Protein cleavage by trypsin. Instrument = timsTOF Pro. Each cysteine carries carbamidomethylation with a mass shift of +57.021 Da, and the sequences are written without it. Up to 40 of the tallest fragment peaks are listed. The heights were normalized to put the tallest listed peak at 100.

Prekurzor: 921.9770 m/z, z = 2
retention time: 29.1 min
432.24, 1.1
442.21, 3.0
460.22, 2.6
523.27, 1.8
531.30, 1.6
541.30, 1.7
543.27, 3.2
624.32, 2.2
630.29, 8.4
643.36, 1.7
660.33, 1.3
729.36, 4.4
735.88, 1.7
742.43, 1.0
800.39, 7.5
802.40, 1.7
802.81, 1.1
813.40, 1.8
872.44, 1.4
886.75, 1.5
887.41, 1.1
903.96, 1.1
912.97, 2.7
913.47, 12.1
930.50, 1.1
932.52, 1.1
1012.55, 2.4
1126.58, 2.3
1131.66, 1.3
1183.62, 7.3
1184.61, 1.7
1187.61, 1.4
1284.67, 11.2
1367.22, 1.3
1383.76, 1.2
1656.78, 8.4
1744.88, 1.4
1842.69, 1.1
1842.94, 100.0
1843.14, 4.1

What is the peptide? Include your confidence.
VSWSVTGNVLAVSSGDHK
Match confidence: 99%

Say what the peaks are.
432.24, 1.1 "unknown"
442.21, 3.0 "b4-H2O"
460.22, 2.6 "b4"
523.27, 1.8 "unknown"
531.30, 1.6 "unknown"
541.30, 1.7 "unknown"
543.27, 3.2 "unknown"
624.32, 2.2 "unknown"
630.29, 8.4 "y6"
643.36, 1.7 "unknown"
660.33, 1.3 "b6"
729.36, 4.4 "y7"
735.88, 1.7 "y15²⁺"
742.43, 1.0 "unknown"
800.39, 7.5 "y8"
802.40, 1.7 "unknown"
802.81, 1.1 "unknown"
813.40, 1.8 "b8-H2O"
872.44, 1.4 "y17²⁺"
886.75, 1.5 "unknown"
887.41, 1.1 "unknown"
903.96, 1.1 "unknown"
912.97, 2.7 "prec-H2O²⁺"
913.47, 12.1 "y9"
930.50, 1.1 "unknown"
932.52, 1.1 "unknown"
1012.55, 2.4 "y10"
1126.58, 2.3 "y11"
1131.66, 1.3 "unknown"
1183.62, 7.3 "y12"
1184.61, 1.7 "unknown"
1187.61, 1.4 "unknown"
1284.67, 11.2 "y13"
1367.22, 1.3 "unknown"
1383.76, 1.2 "unknown"
1656.78, 8.4 "unknown"
1744.88, 1.4 "unknown"
1842.69, 1.1 "unknown"
1842.94, 100.0 "prec"
1843.14, 4.1 "unknown"

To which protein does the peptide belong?
SEC13 protein (AM587_10014600, W2P166), residues 263 to 280 (not unique: other genes encoding it, 1).

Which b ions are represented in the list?
b4 and b6.